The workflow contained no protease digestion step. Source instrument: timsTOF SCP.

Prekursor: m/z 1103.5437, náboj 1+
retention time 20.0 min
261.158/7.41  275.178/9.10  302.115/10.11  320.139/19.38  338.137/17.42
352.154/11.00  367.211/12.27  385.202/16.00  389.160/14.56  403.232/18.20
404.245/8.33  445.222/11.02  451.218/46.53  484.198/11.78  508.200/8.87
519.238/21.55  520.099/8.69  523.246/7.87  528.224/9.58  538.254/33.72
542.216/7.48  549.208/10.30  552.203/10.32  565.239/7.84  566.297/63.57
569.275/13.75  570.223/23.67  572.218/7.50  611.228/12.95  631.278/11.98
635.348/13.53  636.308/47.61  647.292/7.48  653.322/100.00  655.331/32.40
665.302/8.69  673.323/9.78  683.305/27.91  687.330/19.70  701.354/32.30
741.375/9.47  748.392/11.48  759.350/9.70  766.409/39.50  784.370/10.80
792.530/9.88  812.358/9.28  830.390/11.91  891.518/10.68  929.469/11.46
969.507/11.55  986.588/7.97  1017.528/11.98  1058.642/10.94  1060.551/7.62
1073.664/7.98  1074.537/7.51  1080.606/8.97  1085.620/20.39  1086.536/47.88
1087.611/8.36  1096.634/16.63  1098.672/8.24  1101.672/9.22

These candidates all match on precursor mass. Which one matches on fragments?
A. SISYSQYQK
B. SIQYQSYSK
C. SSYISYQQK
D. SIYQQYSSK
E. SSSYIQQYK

Candidate C: SSYISYQQK.

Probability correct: 99%
Annotated peaks: y2 +QK at 275.18, y3 +Q at 403.23, y4 +Y at 566.30, y5 +S at 653.32, y6 +I at 766.41, y7 +Y at 929.47, b3 +SSY at 338.14, b4 +I at 451.22, b5 +S at 538.25, y5-17 at 636.31, y6-18 at 748.39, b6-18 at 683.31, b7-17 at 812.36, precursor-17 at 1086.54